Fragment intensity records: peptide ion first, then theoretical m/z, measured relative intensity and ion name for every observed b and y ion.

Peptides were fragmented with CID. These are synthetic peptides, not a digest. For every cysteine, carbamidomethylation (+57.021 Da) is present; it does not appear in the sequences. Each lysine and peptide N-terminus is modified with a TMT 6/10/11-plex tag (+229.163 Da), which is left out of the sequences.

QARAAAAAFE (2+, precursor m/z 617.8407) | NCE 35
picco 295.129 int. 1400 = y2
picco 358.229 int. 500 = b1
picco 364.224 int. 500 = b5++
picco 399.743 int. 800 = b6++
picco 429.266 int. 200 = b2
picco 435.261 int. 3799 = b7++
picco 437.203 int. 100 = y4
picco 470.780 int. 10000 = b8++
picco 544.314 int. 8901 = b9++
picco 585.367 int. 400 = b3
picco 656.404 int. 100 = b4
picco 727.441 int. 400 = b5
picco 798.478 int. 700 = b6
picco 806.416 int. 300 = y8
picco 869.515 int. 1400 = b7
picco 877.453 int. 900 = y9
picco 940.553 int. 3799 = b8
picco 1087.621 int. 400 = b9

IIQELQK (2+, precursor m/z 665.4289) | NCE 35
picco 343.254 int. 6001 = b1
picco 376.276 int. 3601 = y1
picco 456.338 int. 4600 = b2
picco 504.334 int. 3301 = y2
picco 584.397 int. 3101 = b3
picco 617.418 int. 5298 = y3
picco 713.440 int. 5200 = b4
picco 746.461 int. 3501 = y4
picco 826.524 int. 3301 = b5
picco 874.520 int. 5698 = y5
picco 954.582 int. 2600 = b6
picco 987.604 int. 10000 = y6

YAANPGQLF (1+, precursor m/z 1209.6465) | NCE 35
picco 393.234 int. 800 = b1
picco 464.250 int. 1300 = y4
picco 535.308 int. 2000 = b3
picco 561.303 int. 1300 = y5
picco 649.351 int. 8799 = b4
picco 675.346 int. 400 = y6
picco 746.403 int. 400 = b5
picco 803.425 int. 1000 = b6
picco 817.420 int. 200 = y8
picco 931.484 int. 6802 = b7
picco 1044.568 int. 10000 = b8

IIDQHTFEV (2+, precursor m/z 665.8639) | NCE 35
picco 343.254 int. 100 = b1
picco 418.745 int. 700 = b5++
picco 456.338 int. 100 = b2
picco 469.269 int. 2700 = b6++
picco 495.245 int. 100 = y4
picco 542.803 int. 1100 = b7++
picco 571.365 int. 3401 = b3
picco 607.324 int. 10000 = b8++
picco 632.304 int. 200 = y5
picco 699.424 int. 800 = b4
picco 760.362 int. 700 = y6
picco 836.483 int. 1000 = b5
picco 937.530 int. 600 = b6

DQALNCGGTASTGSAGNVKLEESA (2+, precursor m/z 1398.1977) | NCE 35
picco 473.256 int. 1700 = b2
picco 544.293 int. 2700 = b3
picco 657.377 int. 3401 = b4
picco 771.420 int. 3899 = b5
picco 904.465 int. 400 = y17++
picco 905.514 int. 5000 = y6
picco 931.451 int. 2500 = b6
picco 932.976 int. 700 = y18++
picco 988.472 int. 1700 = b7
picco 1004.583 int. 1600 = y7
picco 1012.991 int. 100 = y19++
picco 1045.493 int. 2000 = b8
picco 1070.013 int. 200 = y20++
picco 1118.625 int. 1801 = y8
picco 1124.573 int. 9902 = b19++
picco 1126.555 int. 400 = y21++
picco 1146.541 int. 3201 = b9
picco 1175.647 int. 4500 = y9
picco 1181.115 int. 5400 = b20++
picco 1217.578 int. 4500 = b10
picco 1226.103 int. 200 = y23++
picco 1245.637 int. 8599 = b21++
picco 1246.684 int. 3101 = y10
picco 1304.610 int. 2800 = b11
picco 1310.158 int. 10000 = b22++
picco 1333.716 int. 2600 = y11
picco 1353.674 int. 4600 = b23++
picco 1405.658 int. 500 = b12
picco 1462.679 int. 1000 = b13
picco 1491.785 int. 3301 = y13
picco 1549.711 int. 1600 = b14
picco 1578.817 int. 4900 = y14
picco 1620.749 int. 2000 = b15
picco 1649.854 int. 2600 = y15
picco 1677.770 int. 700 = b16
picco 1750.902 int. 1100 = y16
picco 1791.813 int. 1899 = b17
picco 1807.923 int. 1500 = y17
picco 1864.945 int. 2600 = y18
picco 1890.881 int. 2100 = b18

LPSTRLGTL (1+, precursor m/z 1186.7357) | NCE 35
picco 343.254 int. 1600 = b1
picco 440.307 int. 200 = b2
picco 527.339 int. 1100 = b3
picco 559.356 int. 1801 = y5
picco 628.387 int. 1801 = b4
picco 660.404 int. 2300 = y6
picco 747.436 int. 600 = y7
picco 784.488 int. 9102 = b5
picco 844.489 int. 10000 = y8
picco 897.572 int. 1899 = b6
picco 954.593 int. 1600 = b7
picco 1055.641 int. 7998 = b8

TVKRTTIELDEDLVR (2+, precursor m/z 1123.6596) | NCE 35
picco 387.271 int. 3201 = y3
picco 502.298 int. 1400 = y4
picco 629.916 int. 200 = b7++
picco 631.341 int. 8501 = y5
picco 694.437 int. 400 = b8++
picco 730.391 int. 200 = y12++
picco 746.368 int. 600 = y6
picco 787.544 int. 500 = b3
picco 808.493 int. 4099 = b10++
picco 859.452 int. 2700 = y7
picco 873.014 int. 300 = b11++
picco 909.020 int. 500 = y13++
picco 930.528 int. 5801 = b12++
picco 943.645 int. 900 = b4
picco 958.554 int. 400 = y14++
picco 987.070 int. 2100 = b13++
picco 988.495 int. 1200 = y8
picco 1036.604 int. 3799 = b14++
picco 1044.693 int. 2100 = b5
picco 1101.579 int. 6201 = y9
picco 1202.626 int. 600 = y10
picco 1258.825 int. 400 = b7
picco 1303.674 int. 900 = y11
picco 1387.867 int. 2600 = b8
picco 1500.951 int. 400 = b9
picco 1615.978 int. 10000 = b10
picco 1745.021 int. 1100 = b11
picco 1817.033 int. 400 = y13
picco 1860.048 int. 4399 = b12
picco 1973.132 int. 300 = b13